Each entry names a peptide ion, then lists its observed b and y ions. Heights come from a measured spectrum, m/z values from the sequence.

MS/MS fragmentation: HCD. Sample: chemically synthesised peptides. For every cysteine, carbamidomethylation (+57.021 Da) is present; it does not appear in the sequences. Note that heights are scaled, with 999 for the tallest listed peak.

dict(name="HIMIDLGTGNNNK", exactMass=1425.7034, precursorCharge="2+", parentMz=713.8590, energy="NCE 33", moz=np.array([147.113,251.150,261.156,375.199,382.191,489.242,495.275,546.263,610.302,647.311,704.332,723.386,780.407,817.416,932.443,1045.527,1052.519,1166.562,1176.568,1289.652]), relInt=np.array([462,999,108,69,223,64,99,126,218,112,337,49,71,217,232,212,52,35,965,142]), assignment=["y1","b2","y2","y3","b3","y4","b4","y5","b5","y6","y7","b6","b7","y8","y9","y10","b10","b11","y11","y12"])

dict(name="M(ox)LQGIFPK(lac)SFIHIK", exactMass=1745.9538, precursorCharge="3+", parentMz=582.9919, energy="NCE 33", moz=np.array([147.113,260.197,261.127,389.185,397.256,446.207,510.340,521.308,559.291,594.842,657.408,706.359,744.440,944.556,1041.609,1188.678]), relInt=np.array([224,204,168,221,392,294,146,999,278,253,192,107,661,228,902,123]), assignment=["y1","y2","b2","b3","y3","b4","y4","y8 2+","b5","y9 2+","y5","b6","y6","y7","y8","y9"])

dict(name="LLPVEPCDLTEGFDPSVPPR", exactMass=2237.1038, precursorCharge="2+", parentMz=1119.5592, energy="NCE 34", moz=np.array([175.119,227.175,272.172,369.224,652.378,971.495,1201.585,1314.669,1429.696,1686.779]), relInt=np.array([287,71,53,436,999,116,103,65,84,242]), assignment=["y1","b2","y2","y3","y6","y9","y11","y12","y13","y15"])

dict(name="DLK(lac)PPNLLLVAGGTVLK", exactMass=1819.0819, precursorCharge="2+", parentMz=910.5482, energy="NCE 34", moz=np.array([147.113,229.118,260.197,429.234,517.334,574.356,645.393,647.908,696.435,744.461,857.545,970.630,1083.714,1197.757,1246.741,1294.809,1391.862]), relInt=np.array([149,94,139,438,71,122,148,61,999,147,166,157,56,66,25,199,893]), assignment=["y1","b2","y2","b3","y5","y6","y7","y13 2+","y14 2+","y8","y9","y10","y11","y12","b11","y13","y14"])

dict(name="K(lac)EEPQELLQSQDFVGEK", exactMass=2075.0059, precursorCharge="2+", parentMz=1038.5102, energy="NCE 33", moz=np.array([147.113,330.166,333.177,432.245,459.209,579.314,694.341,809.410,813.362,822.399,909.431,926.447,1037.490,1039.531,1150.574,1263.658,1392.701,1617.812]), relInt=np.array([271,741,586,317,999,340,185,133,146,252,766,140,544,139,758,610,329,713]), assignment=["y1","b2","y3","y4","b3","y5","y6","y14 2+","b6","y7","y8","b7","y9","b8","y10","y11","y12","y14"])

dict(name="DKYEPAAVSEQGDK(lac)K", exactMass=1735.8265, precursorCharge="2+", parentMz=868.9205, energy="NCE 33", moz=np.array([147.113,244.129,347.229,407.193,462.256,519.277,536.235,601.307,633.288,647.336,704.325,747.360,775.362,776.378,811.407,863.411,874.430,961.463,962.479,1033.516,1104.553,1201.606,1218.564,1330.649,1390.612,1493.712]), relInt=np.array([60,249,368,271,24,119,289,69,20,134,24,22,45,89,17,414,49,10,179,174,102,999,12,142,39,116]), assignment=["y1","b2","y2","b3","y3","y4","b4","y11 2+","b5","y5","b6","y13 2+","b7","y6","y14 2+","y7","b8","b9","y8","y9","y10","y11","b11","y12","b13","y13"])

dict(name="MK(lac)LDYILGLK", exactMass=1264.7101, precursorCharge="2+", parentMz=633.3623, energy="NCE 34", moz=np.array([147.113,260.197,317.218,332.164,430.302,445.248,475.257,543.386,560.275,567.842,706.450,723.338,821.477,934.561,1134.677]), relInt=np.array([306,114,424,493,445,120,32,107,46,73,249,45,544,999,165]), assignment=["y1","y2","y3","b2","y4","b3","b7 2+","y5","b4","y9 2+","y6","b5","y7","y8","y9"])

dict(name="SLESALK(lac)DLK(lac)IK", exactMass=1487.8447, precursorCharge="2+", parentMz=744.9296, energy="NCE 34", moz=np.array([147.113,201.123,260.197,330.166,417.198,444.774,460.313,488.235,501.316,573.397,601.319,688.424,801.435,888.540,1001.624,1029.546,1072.661,1159.693,1288.736]), relInt=np.array([153,999,186,169,44,41,336,77,82,287,40,559,24,702,546,30,310,568,273]), assignment=["y1","b2","y2","b3","b4","y6 2+","y3","b5","y7 2+","y4","b6","y5","b7","y6","y7","b9","y8","y9","y10"])

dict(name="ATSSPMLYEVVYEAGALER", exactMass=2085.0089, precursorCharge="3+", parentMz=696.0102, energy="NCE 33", moz=np.array([173.092,175.119,260.124,304.162,417.246,454.727,488.283,504.261,618.317,745.384,870.437,908.447,1007.993,1178.576,1341.640]), relInt=np.array([22,367,18,99,91,27,288,12,47,999,39,744,16,76,15]), assignment=["b2","y1","b3","y2","y3","y8 2+","y4","y9 2+","y11 2+","y7","y15 2+","y8","y18 2+","b11","b12"])

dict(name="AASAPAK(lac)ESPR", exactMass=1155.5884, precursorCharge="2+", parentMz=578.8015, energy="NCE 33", moz=np.array([143.081,175.119,230.114,272.172,344.685,359.204,380.203,398.203,428.730,464.248,488.246,688.362,759.400,856.452,927.489,1014.521,1085.559]), relInt=np.array([120,55,148,39,8,56,6,5,642,69,73,92,149,999,88,134,6]), assignment=["b2","y1","b3","y2","y5 2+","y3","y6 2+","b5","y7 2+","y8 2+","y4","y5","y6","y7","y8","y9","y10"])

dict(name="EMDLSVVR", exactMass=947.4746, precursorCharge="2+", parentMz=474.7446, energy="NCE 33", moz=np.array([175.119,261.090,274.187,287.190,373.256,376.117,460.288,573.372,688.399,819.439]), relInt=np.array([245,19,177,5,237,17,999,376,681,51]), assignment=["y1","b2","y2","y5 2+","y3","b3","y4","y5","y6","y7"])